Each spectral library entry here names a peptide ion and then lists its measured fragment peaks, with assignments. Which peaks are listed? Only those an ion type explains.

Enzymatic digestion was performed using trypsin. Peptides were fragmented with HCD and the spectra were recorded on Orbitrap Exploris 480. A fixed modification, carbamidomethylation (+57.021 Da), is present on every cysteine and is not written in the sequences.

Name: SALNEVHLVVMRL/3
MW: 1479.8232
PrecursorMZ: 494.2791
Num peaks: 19
131.082 999 a2
159.077 341 b2
325.152 60 internal NEV-H2O
343.163 520 internal NEV
357.179 159 internal LNE
419.246 74 y3
434.267 268 y7^2
480.224 53 internal NEVH
483.803 69 y8^2
518.315 182 y4
539.320 47 y9-H2O^2
596.834 70 y10-NH3^2
605.346 248 y10^2
617.384 448 y5
661.888 146 y11^2
730.469 466 y6
867.528 499 y7
966.595 100 y8
1095.640 49 y9
Match probability: 90%